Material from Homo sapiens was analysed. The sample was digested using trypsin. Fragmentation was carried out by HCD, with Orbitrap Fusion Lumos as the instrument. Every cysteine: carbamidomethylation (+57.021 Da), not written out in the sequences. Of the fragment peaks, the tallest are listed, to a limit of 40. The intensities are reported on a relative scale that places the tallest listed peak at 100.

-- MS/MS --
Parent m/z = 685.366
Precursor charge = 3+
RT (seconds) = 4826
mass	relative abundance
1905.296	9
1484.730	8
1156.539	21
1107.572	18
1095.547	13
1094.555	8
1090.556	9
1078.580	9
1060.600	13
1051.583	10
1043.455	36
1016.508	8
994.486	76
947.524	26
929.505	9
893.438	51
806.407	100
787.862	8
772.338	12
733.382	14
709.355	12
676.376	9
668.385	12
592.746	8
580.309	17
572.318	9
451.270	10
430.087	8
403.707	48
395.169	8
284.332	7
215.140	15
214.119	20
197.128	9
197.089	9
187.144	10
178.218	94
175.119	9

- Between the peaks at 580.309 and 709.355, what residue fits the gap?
  The two peaks differ by 129.046; this matches glutamate (E), residue mass 129.043.

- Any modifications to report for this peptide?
  Yes, modified as follows: a diglycine remnant of ubiquitin on K4.

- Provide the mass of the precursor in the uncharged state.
  Applying (m/z − 1.00728) × 3 yields 2053.076 Da.

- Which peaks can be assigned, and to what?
  y1 175.12 | a2 187.14 | b2-H2O 197.13 | b2 215.14 | y6^2 403.71 | y3 451.27 | y4 580.31 | y5 709.36 | y6 806.41 | y7 893.44 | b7-H2O 929.51 | b7 947.52 | y8 994.49 | b8 1060.60 | y9 1107.57 | y12 1484.73

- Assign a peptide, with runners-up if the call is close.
  ITLK[+114.0429]ETFLTSPEELYR - confident

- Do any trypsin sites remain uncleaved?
  No missed sites.

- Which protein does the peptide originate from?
  Activator of 90 kDa heat shock protein ATPase homolog 1 (AHSA1, O95433), residues 209 to 224.